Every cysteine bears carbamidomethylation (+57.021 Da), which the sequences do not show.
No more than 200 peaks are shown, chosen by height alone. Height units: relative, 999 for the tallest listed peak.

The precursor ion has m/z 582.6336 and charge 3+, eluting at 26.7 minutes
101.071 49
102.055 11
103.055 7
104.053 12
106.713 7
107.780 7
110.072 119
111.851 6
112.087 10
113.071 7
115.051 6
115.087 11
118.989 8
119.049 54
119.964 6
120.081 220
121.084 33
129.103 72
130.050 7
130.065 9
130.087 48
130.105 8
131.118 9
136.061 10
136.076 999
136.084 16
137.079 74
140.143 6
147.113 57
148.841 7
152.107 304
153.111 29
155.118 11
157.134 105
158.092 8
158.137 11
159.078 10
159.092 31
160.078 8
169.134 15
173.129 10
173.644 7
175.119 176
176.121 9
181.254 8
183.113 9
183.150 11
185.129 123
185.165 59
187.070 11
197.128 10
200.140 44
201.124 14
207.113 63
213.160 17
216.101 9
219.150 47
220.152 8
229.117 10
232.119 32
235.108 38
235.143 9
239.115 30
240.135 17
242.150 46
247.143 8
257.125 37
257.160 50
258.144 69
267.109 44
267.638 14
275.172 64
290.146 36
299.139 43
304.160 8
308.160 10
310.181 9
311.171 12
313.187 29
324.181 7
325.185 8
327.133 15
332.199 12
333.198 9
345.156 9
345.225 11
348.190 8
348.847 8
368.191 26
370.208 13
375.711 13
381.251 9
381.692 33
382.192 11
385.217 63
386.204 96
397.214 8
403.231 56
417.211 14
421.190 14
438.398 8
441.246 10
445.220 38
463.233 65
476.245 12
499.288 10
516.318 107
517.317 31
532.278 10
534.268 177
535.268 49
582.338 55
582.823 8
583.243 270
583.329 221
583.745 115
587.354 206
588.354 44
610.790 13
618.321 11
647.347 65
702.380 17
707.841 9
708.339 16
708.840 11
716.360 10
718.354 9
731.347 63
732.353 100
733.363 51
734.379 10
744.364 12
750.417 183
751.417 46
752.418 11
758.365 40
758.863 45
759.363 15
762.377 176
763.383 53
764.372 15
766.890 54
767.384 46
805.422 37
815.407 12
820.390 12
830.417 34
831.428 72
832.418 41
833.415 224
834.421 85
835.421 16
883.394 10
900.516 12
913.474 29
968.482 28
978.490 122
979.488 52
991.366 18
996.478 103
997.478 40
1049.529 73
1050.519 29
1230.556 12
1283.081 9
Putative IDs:
1) HEK(+68.03)ALDAYYALQQK (very high)
Elemental formula: C80H120N20O24
Calculated mass: 1744.8784 Da
Precursor mass error: +0.3 ppm
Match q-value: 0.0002
Protein's organism: Escherichia coli
Measured neutral mass: 1744.879 Da
Peak assignments:
101.07,immonium Q
102.06,immonium E
110.07,immonium H
129.10,y_1-H2O
130.09,y_1-NH3
136.08,immonium Y
137.08,immonium Y iso1
147.11,y_1
157.13,int(AL-CO)
158.14,int(AL-CO) iso1
159.08,int(DA-CO)
185.13,int(AL)
187.07,int(DA)
201.12,int(LD-CO)
207.11,int(AY-CO)
229.12,int(LD)
232.12,b_3^2+
235.11,int(AY)
239.12,a_2
242.15,int(LQ)
257.13,int(QQ)
257.16,y_2-H2O
258.14,y_2-NH3
267.11,b_2
267.64,b_4^2+
275.17,y_2
299.14,int(YY-CO)
313.19,int(ALQ)
324.18,b_5^2+
327.13,int(YY)
348.19,int(YAL)
370.21,int(LQQ)
375.71,y_6^2+
381.25,int(K(+68.03)AL)
381.69,b_6^2+
382.19,b_6^2+ iso1
385.22,y_3-H2O
386.20,y_3-NH3
403.23,y_3
417.21,b_7^2+
441.25,int(ALQQ)
445.22,b_3-H2O
463.23,b_3
499.29,y_4-NH3
516.32,y_4
517.32,y_4 iso1
534.27,b_4
535.27,b_4 iso1
587.35,y_5
588.35,y_5 iso1
647.35,b_5
734.38,a_6
744.36,b_6-H2O
750.42,y_6
751.42,y_6 iso1
752.42,y_6 iso2
762.38,b_6
763.38,b_6 iso1
805.42,a_7
815.41,b_7-H2O
833.42,b_7
834.42,b_7 iso1
835.42,b_7 iso2
913.47,y_7
968.48,a_8
996.48,b_8
997.48,b_8 iso1

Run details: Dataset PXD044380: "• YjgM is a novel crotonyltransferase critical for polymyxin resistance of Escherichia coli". The sample was sourced from Escherichia coli. Sample conditions: material: whole-cell protein; genotype: wild type; extract: crotonyl-lysine peptide enrichment. Proteins were digested with trypsin. Recorded with HCD fragmentation (instrument: Q Exactive).